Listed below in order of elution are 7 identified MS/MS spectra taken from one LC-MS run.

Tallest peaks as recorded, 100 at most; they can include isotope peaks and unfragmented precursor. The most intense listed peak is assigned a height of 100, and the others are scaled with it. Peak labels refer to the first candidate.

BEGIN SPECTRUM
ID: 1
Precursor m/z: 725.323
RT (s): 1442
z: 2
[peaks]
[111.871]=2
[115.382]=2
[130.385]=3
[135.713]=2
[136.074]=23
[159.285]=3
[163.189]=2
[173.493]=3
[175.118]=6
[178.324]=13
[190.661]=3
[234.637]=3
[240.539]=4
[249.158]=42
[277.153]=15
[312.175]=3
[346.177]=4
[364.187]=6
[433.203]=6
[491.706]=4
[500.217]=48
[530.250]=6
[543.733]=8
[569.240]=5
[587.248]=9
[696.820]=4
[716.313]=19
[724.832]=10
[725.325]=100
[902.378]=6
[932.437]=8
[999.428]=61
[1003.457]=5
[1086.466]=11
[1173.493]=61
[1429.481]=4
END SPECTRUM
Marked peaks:
175.12,y1+ +R
312.18,y2+ +H
530.25,y4+ +SM
716.31,y6+ +GE
902.38,y8+ +GE
999.43,y9+ +P
500.22,y9++
1086.47,y10+ +S
543.73,y10++
1173.49,y11+ +S
587.25,y11++
277.15,b2+ +YI
364.19,b3+ +S
491.71,y9-NH3++
346.18,b3-H2O+
433.20,b4-H2O+
249.16,a2+
725.33,precursor++
136.07,immonium Y
Hits: {"YISSPGEGESMHR": "99%"}

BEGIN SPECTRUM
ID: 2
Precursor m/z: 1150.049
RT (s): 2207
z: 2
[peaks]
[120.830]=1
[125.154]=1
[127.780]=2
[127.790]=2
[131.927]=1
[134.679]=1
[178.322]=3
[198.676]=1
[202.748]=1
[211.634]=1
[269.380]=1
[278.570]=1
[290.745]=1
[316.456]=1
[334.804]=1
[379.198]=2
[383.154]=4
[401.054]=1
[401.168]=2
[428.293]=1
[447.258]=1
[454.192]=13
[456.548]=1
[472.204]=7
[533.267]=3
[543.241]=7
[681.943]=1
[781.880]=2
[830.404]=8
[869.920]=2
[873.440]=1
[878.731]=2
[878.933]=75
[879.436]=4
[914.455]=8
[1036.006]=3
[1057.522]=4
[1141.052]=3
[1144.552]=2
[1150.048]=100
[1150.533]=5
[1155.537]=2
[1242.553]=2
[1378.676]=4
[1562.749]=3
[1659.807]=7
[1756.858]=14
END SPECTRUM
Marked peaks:
533.27,y5+
873.44,y9+
1057.52,y11+ +PS
1144.55,y12+ +S
1378.68,y14+ +PH
1562.75,y16+ +PS
781.88,y16++
1659.81,y17+ +P
830.40,y17++
1756.86,y18+ +P
878.93,y18++
914.46,y19++ +A
1036.01,y22++ +ATA
401.17,b4+
472.20,b5+ +A
543.24,b6+ +A
1155.54,b12+
1242.55,b13+ +S
869.92,y18-H2O++
383.15,b4-H2O+
454.19,b5-H2O+
1141.05,precursor-H2O++
1150.05,precursor++
379.20,PPPS internal
879.44,y18++ isotope
Hits: {"[Acetyl]-ADATAAPPPSPHSPSPTAAPSSSR": "90%"}

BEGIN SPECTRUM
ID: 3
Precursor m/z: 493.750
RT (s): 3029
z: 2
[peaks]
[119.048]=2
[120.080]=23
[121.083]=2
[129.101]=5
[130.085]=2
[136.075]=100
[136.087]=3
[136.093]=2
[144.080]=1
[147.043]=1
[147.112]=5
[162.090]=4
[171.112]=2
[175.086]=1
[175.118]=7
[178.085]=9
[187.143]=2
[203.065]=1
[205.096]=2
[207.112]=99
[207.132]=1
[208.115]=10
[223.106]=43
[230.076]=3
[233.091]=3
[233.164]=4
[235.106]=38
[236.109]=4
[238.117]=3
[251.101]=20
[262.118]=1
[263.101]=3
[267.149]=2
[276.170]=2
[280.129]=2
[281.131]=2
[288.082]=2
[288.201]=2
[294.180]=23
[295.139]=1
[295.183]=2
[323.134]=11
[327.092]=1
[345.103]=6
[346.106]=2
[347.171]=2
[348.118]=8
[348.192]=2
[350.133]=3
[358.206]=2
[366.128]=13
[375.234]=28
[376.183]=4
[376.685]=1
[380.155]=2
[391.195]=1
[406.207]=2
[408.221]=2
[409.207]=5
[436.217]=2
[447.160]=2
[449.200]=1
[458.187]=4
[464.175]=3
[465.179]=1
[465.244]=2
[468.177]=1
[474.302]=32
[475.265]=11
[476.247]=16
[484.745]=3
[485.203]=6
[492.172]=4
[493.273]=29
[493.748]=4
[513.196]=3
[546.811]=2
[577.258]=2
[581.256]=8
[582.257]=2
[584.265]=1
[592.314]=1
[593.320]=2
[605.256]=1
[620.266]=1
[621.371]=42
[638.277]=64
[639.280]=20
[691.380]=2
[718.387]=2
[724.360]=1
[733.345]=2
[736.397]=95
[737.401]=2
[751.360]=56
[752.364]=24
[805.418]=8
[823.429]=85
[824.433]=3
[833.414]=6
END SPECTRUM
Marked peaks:
175.12,y1+ +R
288.20,y2+ +L
375.23,y3+ +S
474.30,y4+ +V
621.37,y5+ +F
736.40,y6+ +D
823.43,y7+ +S
251.10,b2+ +YS
366.13,b3+ +D
513.20,b4+ +F
358.21,y3-NH3+
718.39,y6-H2O+
805.42,y7-H2O+
233.09,b2-H2O+
348.12,b3-H2O+
223.11,a2+
485.20,a4+
484.75,precursor-H2O++
493.75,precursor++
203.07,SD internal
235.11,DF-CO internal
263.10,DF internal
350.13,SDF internal
449.20,SDFV internal
120.08,immonium F
136.08,immonium Y
121.08,immonium F isotope
236.11,DF-CO internal isotope
737.40,y6+ isotope
824.43,y7+ isotope
Hits: {"YSDFVSLR": "99%"}

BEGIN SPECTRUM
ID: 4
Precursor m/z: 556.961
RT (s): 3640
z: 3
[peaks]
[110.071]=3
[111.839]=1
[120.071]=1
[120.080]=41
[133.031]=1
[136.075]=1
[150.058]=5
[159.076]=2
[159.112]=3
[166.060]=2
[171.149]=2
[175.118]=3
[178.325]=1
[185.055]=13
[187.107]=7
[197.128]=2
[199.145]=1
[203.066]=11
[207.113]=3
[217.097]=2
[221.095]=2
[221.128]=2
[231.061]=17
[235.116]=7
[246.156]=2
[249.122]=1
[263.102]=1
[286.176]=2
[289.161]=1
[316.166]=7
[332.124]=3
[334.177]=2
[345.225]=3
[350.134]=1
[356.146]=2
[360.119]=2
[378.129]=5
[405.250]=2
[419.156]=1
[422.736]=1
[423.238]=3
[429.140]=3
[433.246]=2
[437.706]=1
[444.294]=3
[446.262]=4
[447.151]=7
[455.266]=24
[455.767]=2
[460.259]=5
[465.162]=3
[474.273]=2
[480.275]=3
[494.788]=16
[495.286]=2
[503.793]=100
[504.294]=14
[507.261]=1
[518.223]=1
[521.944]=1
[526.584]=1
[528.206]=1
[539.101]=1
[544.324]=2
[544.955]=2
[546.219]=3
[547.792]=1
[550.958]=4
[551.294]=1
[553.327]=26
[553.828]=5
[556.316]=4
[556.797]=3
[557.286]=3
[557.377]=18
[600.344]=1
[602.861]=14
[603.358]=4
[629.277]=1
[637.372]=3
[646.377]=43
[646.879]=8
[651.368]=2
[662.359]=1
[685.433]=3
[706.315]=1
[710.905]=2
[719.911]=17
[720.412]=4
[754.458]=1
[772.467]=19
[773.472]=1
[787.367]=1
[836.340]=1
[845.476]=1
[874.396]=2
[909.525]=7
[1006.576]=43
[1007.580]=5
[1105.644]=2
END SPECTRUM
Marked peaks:
175.12,y1+ +R
246.16,y2+ +A
345.23,y3+ +V
444.29,y4+ +V
685.43,y6+ +QL
772.47,y7+ +S
909.53,y8+ +H
455.27,y8++
1006.58,y9+ +P
503.79,y9++
1105.64,y10+ +V
553.33,y10++
602.86,y11++ +V
646.38,y12++ +S
719.91,y13++ +F
480.28,y13+++
231.06,b2+ +DD
378.13,b3+ +F
465.16,b4+ +S
754.46,y7-H2O+
446.26,y8-H2O++
494.79,y9-H2O++
544.32,y10-H2O++
637.37,y12-H2O++
710.91,y13-H2O++
360.12,b3-H2O+
447.15,b4-H2O+
546.22,b5-H2O+
203.07,a2+
350.13,a3+
550.96,precursor-H2O+++
159.11,SV-CO internal
171.15,VV-CO internal
187.11,SV internal
197.13,VP internal
199.15,VV internal
263.10,DF internal
286.18,SVV internal
316.17,FSV-H2O internal
334.18,FSV internal
433.25,FSVV internal
662.36,PHSQLV internal
110.07,immonium H
120.08,immonium F
455.77,y8++ isotope
495.29,y9-H2O++ isotope
504.29,y9++ isotope
551.29,precursor-H2O+++ isotope
553.83,y10++ isotope
603.36,y11++ isotope
646.88,y12++ isotope
720.41,y13++ isotope
773.47,y7+ isotope
1007.58,y9+ isotope
Hits: {"DDFSVVPHSQLVVAR": "99%"}

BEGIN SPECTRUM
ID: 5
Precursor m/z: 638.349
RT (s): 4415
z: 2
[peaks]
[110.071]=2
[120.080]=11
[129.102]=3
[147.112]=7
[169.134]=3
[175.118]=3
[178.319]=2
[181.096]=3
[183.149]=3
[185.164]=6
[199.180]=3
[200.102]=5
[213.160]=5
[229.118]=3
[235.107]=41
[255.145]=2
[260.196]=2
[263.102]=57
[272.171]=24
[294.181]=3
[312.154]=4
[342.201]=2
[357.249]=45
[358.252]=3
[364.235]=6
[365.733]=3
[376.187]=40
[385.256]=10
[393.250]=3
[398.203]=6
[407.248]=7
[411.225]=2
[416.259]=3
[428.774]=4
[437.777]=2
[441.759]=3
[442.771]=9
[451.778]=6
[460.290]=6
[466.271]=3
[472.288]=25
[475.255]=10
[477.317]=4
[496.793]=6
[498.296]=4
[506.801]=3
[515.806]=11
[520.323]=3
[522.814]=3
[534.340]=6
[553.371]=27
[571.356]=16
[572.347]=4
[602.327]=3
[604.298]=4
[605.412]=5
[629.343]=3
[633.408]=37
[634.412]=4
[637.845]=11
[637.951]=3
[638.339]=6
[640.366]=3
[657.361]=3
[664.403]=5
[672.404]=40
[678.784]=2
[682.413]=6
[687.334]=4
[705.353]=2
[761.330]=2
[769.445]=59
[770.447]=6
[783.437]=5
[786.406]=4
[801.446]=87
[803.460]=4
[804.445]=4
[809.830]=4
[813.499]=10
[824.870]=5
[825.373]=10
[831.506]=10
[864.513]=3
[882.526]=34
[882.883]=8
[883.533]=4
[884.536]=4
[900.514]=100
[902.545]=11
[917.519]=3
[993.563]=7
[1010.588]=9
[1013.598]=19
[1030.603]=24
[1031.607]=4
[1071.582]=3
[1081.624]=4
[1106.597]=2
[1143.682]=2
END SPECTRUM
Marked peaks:
175.12,y1+ +R
272.17,y2+ +P
385.26,y3+ +I
472.29,y4+ +S
571.36,y5+ +V
672.40,y6+ +T
801.45,y7+ +E
900.51,y8+ +V
1013.60,y9+ +I
263.10,b2+ +DF
376.19,b3+ +I
475.26,b4+ +V
604.30,b5+ +E
255.15,y2-NH3+
783.44,y7-H2O+
441.76,y8-H2O++
498.30,y9-H2O++
687.33,b6-H2O+
786.41,b7-H2O+
235.11,a2+
629.34,precursor-H2O++
185.16,IV-CO internal
213.16,IV internal
229.12,VE internal
342.20,IVE internal
120.08,immonium F
Hits: {"DFIVETVSIPR": "99%"}

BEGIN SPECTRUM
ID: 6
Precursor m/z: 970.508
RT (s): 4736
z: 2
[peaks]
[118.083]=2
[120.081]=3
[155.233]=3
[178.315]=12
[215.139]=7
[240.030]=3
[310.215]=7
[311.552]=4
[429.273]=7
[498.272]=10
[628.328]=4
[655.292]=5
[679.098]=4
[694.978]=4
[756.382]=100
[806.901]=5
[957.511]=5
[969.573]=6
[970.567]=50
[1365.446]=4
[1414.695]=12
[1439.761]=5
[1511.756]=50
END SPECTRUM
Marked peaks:
498.27,y4+
957.51,y9+
1414.70,y13+
1511.76,y14+ +P
756.38,y14++
806.90,y15++ +T
215.14,b2+ +LT
429.27,b4+ +LT
310.22,b3-H2O+
Hits: {"LTLTPPSSWLTSSAPPER": "90%"}

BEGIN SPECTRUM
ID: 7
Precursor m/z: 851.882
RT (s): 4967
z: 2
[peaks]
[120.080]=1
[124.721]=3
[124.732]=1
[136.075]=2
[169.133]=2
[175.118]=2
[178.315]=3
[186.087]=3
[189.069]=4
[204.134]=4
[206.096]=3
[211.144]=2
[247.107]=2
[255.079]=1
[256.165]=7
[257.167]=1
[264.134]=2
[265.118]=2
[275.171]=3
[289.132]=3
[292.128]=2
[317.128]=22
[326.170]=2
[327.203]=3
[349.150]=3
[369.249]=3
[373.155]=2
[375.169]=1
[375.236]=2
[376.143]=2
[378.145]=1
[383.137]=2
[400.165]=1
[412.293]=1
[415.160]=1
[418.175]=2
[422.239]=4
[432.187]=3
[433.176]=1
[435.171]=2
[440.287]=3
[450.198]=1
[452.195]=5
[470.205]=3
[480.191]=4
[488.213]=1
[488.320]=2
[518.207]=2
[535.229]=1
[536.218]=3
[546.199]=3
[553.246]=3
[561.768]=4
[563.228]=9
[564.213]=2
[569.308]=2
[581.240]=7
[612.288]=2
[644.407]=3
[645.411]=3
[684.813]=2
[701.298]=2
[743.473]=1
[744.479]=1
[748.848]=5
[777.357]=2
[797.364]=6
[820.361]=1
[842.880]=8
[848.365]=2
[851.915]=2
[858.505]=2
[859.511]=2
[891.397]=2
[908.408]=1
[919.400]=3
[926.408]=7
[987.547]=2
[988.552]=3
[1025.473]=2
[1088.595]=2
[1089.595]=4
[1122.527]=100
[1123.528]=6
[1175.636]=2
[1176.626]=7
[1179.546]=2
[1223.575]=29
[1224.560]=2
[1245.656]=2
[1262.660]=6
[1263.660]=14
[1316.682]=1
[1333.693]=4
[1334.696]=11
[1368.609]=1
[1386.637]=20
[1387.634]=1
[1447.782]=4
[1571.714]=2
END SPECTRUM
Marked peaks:
204.13,y2+ +GK
275.17,y3+ +A
422.24,y4+ +F
569.31,y5+ +F
797.36,y6+ +C[Nethylmaleimide]
926.41,y7+ +E
1025.47,y8+ +V
1122.53,y9+ +P
561.77,y9++
1223.58,y10+ +T
612.29,y10++
1386.64,y11+ +Y
1571.71,y13+ +GQ
189.07,b2+ +MG
317.13,b3+ +Q
480.19,b4+ +Y
581.24,b5+ +T
777.36,b7+ +PV
684.81,y11-H2O++
748.85,y12-H2O++
563.23,b5-H2O+
564.21,b5-NH3+
289.13,a3+
452.20,a4+
553.25,a5+
842.88,precursor-H2O++
186.09,GQ internal
247.11,YT-H2O internal
264.13,QY-CO internal
265.12,YT internal
292.13,QY internal
326.17,PVE internal
349.15,GQY internal
450.20,GQYT internal
701.30,PVEC[Nethylmaleimide]F internal
848.37,PVEC[Nethylmaleimide]FF internal
120.08,immonium F
136.08,immonium Y
1123.53,y9+ isotope
1387.63,y11+ isotope
Hits: {"MGQYTPVEC[Nethylmaleimide]FFAGK": "99%"}

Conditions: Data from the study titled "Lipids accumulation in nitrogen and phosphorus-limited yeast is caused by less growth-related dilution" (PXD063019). The study covers Yarrowia lipolytica and Rhodotorula toruloides. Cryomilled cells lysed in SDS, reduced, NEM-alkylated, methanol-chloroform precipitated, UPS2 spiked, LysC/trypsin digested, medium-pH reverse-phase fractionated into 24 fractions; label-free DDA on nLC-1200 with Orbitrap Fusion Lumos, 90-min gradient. Experimental condition: strain: IFO0880; material: cells; method: label-free data-dependent acquisition, Orbitrap Fusion Lumos. Protease for the digest: trypsin. MS/MS fragmentation: HCD.